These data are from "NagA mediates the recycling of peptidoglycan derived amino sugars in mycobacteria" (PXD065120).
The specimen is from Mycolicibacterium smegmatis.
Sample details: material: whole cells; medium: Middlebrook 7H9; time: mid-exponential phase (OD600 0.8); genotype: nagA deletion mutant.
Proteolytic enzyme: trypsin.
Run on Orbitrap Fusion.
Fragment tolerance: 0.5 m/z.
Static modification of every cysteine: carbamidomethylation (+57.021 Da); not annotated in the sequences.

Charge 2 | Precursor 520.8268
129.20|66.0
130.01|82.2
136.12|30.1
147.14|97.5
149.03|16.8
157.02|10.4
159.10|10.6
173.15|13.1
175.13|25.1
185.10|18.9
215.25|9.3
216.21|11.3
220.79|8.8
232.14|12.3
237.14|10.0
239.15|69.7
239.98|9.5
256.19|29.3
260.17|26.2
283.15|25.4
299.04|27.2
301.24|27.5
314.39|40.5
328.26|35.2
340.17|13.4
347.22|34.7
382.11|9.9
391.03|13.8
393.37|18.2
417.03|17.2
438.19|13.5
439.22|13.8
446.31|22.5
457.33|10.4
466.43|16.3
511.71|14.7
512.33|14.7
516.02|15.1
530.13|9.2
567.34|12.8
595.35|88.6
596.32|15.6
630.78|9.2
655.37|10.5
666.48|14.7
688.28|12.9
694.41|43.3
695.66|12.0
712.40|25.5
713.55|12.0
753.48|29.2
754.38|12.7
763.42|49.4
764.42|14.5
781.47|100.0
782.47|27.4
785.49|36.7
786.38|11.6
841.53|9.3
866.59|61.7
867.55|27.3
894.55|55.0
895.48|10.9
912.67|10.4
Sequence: VRPLEVSLK, probability 99%
Monoisotopic mass: 1039.6390 Da
Mass error: +0.1 ppm
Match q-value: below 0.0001
Source protein: proline dehydrogenase (MSMEI_4989, I7FRM7)
Residues: 98-106
Observed mass: 1039.639 Da
Explained peaks:
129.20|66.0 = y1-H2O
130.01|82.2 = unassigned
136.12|30.1 = unassigned
147.14|97.5 = y1
149.03|16.8 = unassigned
157.02|10.4 = unassigned
159.10|10.6 = unassigned
173.15|13.1 = unassigned
175.13|25.1 = unassigned
185.10|18.9 = unassigned
215.25|9.3 = unassigned
216.21|11.3 = unassigned
220.79|8.8 = unassigned
232.14|12.3 = unassigned
237.14|10.0 = unassigned
239.15|69.7 = b2-NH3
239.98|9.5 = unassigned
256.19|29.3 = b2
260.17|26.2 = y2
283.15|25.4 = unassigned
299.04|27.2 = unassigned
301.24|27.5 = unassigned
314.39|40.5 = unassigned
328.26|35.2 = unassigned
340.17|13.4 = unassigned
347.22|34.7 = y3
382.11|9.9 = unassigned
391.03|13.8 = unassigned
393.37|18.2 = y7 2+
417.03|17.2 = unassigned
438.19|13.5 = unassigned
439.22|13.8 = unassigned
446.31|22.5 = y4
457.33|10.4 = unassigned
466.43|16.3 = b4
511.71|14.7 = p-H2O 2+
512.33|14.7 = unassigned
516.02|15.1 = unassigned
530.13|9.2 = unassigned
567.34|12.8 = unassigned
595.35|88.6 = b5
596.32|15.6 = b5 M+1
630.78|9.2 = unassigned
655.37|10.5 = unassigned
666.48|14.7 = a6
688.28|12.9 = unassigned
694.41|43.3 = b6
695.66|12.0 = unassigned
712.40|25.5 = unassigned
713.55|12.0 = unassigned
753.48|29.2 = a7
754.38|12.7 = unassigned
763.42|49.4 = b7-H2O
764.42|14.5 = unassigned
781.47|100.0 = b7
782.47|27.4 = b7 M+1
785.49|36.7 = y7
786.38|11.6 = y7 M+1
841.53|9.3 = unassigned
866.59|61.7 = unassigned
867.55|27.3 = unassigned
894.55|55.0 = b8
895.48|10.9 = b8 M+1
912.67|10.4 = unassigned